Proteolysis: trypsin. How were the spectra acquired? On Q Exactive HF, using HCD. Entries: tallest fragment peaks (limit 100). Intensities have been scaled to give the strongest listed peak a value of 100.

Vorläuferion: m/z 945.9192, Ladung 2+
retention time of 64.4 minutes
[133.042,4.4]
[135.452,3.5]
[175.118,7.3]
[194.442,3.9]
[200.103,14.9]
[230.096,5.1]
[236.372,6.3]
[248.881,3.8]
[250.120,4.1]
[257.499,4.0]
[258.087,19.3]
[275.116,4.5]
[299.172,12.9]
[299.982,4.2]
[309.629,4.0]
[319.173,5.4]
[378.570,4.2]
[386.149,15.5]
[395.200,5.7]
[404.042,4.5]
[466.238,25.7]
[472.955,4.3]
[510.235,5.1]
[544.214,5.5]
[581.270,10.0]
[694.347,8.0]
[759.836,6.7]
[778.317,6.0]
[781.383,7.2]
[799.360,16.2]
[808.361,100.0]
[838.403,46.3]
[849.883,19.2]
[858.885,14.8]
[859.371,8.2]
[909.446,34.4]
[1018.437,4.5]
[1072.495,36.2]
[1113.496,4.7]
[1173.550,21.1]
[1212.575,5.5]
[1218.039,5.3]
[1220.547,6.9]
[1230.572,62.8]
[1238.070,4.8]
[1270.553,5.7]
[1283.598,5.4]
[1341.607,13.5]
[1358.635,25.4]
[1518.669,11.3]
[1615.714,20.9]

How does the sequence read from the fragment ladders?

The precursor ion at m/z 945.9192 carries charge 2+, so its neutral mass is 1889.824 Da.

Stepping through the y ions from the C-terminus, beginning from water plus a proton (19.018):
y1 175.118: +156.100 = R
y3 319.173: +144.055 = possibly G + S (order not shown)
y4 466.238: +147.065 = F
y5 581.270: +115.032 = D
y6 694.347: +113.077 = L/I
y7 781.383: +87.036 = S
y8 838.403: +57.020 = G
y9 909.446: +71.043 = A
y10 1072.495: +163.049 = Y
y11 1173.550: +101.055 = T
y12 1230.572: +57.022 = G
y13 1358.635: +128.063 = Q
y14 1518.669: +160.034 = C(+57.02)
y15 1615.714: +97.045 = P
Going from the last y ion to the whole peptide (MH+): 275.12 = possibly F + Q, or K + M(+15.99) (order not shown)

Partial sequence: [275.12]PC(cam)QGTYAGSLDF[144.055]R. Read L as L or I.

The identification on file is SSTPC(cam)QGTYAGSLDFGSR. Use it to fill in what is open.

275.12: SST, 275.112 by calculation
144.055: GS, 144.053 by calculation
Peptide mass: 1889.821 Da (calculated).

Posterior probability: 0.99
Peak annotations:
808.361 y15(2+)
1230.572 y12
838.403 y8
1072.495 y10
909.446 y9
466.238 y4
1358.635 y13
1173.550 y11
1615.714 y15
849.883 y16-H2O(2+)
799.360 y15-H2O(2+)
386.149 int PC(cam)Q
858.885 y16(2+)
1341.607 y13-NH3
1518.669 y14
581.270 y5
694.347 y6
175.118 y1
781.383 y7
759.836 y14(2+)
1212.575 y12-H2O
544.214 int PC(cam)QGT
319.173 y3
133.042 imm C(cam)